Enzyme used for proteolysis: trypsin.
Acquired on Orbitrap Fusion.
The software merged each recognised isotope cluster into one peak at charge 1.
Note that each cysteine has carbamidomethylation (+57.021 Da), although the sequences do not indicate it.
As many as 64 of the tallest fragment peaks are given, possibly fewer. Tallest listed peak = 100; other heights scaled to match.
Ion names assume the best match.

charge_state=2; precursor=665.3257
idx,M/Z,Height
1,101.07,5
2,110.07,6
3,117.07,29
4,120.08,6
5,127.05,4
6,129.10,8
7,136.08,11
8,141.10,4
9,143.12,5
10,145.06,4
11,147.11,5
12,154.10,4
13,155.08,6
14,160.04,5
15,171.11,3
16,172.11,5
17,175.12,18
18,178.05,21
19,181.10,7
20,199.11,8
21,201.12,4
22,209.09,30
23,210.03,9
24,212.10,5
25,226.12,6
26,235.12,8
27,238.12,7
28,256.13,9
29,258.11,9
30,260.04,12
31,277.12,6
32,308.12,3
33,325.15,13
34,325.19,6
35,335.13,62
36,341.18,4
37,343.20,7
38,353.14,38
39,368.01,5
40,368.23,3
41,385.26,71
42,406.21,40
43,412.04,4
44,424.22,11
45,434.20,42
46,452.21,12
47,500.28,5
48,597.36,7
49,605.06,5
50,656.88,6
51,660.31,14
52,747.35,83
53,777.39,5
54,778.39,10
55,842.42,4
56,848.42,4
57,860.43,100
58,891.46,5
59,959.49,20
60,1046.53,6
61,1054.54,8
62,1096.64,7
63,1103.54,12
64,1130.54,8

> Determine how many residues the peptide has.
Residue count: 12.

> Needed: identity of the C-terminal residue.
Arginine, i.e. R.

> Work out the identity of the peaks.
mz,ion
175.12,y1 +R
385.26,y3 +PL
500.28,y4 +D
660.31,y5 +C
747.35,y6 +S
860.43,y7 +L
959.49,y8 +V
1046.53,y9 +S
1103.54,y10 +G
368.23,y3-NH3
842.42,y7-H2O
209.09,b2-H2O
353.14,b4-H2O
452.21,b5-H2O
199.11,a2
256.13,a3
117.07,internal GS-CO
127.05,internal GS-H2O
145.06,internal GS
155.08,internal PG
201.12,internal LS
341.18,internal PGSV

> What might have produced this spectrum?
EPGSVLSCDPLR (confidence 0.99)

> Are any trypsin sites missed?
Zero missed sites.